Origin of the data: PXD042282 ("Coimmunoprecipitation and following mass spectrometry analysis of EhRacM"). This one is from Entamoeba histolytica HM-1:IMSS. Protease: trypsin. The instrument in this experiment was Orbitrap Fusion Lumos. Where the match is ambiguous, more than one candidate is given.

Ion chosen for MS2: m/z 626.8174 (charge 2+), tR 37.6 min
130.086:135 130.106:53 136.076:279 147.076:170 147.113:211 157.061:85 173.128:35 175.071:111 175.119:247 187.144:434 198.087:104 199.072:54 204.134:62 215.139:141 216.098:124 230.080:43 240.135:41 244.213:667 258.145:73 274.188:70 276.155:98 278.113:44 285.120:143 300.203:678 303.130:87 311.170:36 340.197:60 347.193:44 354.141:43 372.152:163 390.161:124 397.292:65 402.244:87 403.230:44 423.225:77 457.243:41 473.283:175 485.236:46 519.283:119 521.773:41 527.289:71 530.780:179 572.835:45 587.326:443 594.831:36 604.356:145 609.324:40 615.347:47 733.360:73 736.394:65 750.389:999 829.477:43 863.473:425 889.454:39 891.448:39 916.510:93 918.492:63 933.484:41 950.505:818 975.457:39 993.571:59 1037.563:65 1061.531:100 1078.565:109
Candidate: SSQSLYNAQVR, firm, 99%
Elemental formula: C52H85N17O19
Error: -0.4 ppm
Cleavages seen: 9 of 10
Protein: LIM zinc finger domain containing protein (EHI_025450, C4M332)
Residues: 183-193
Species: Entamoeba histolytica
What each peak is:
130.086 135 ?
130.106 53 ?
136.076 279 Imm-Y
147.076 170 a2
147.113 211 ?
157.061 85 b2-H2O
173.128 35 ?
175.071 111 b2
175.119 247 y1
187.144 434 ?
198.087 104 internal SQ-H2O
199.072 54 ?
204.134 62 ?
215.139 141 ?
216.098 124 internal SQ
230.080 43 ?
240.135 41 ?
244.213 667 ?
258.145 73 ?
274.188 70 y2
276.155 98 ?
278.113 44 internal YN
285.120 143 b3-H2O
300.203 678 ?
303.130 87 b3
311.170 36 ?
340.197 60 ?
347.193 44 ?
354.141 43 ?
372.152 163 b4-H2O
390.161 124 b4
397.292 65 ?
402.244 87 y3
403.230 44 ?
423.225 77 ?
457.243 41 ?
473.283 175 y4
485.236 46 b5-H2O
519.283 119 ?
521.773 41 ?
527.289 71 ?
530.780 179 y9-H2O²⁺
572.835 45 ?
587.326 443 y5
594.831 36 ?
604.356 145 ?
609.324 40 ?
615.347 47 ?
733.360 73 y6-NH3
736.394 65 ?
750.389 999 y6
829.477 43 ?
863.473 425 y7
889.454 39 ?
891.448 39 ?
916.510 93 ?
918.492 63 ?
933.484 41 y8-NH3
950.505 818 y8
975.457 39 ?
993.571 59 ?
1037.563 65 ?
1061.531 100 y9-NH3
1078.565 109 y9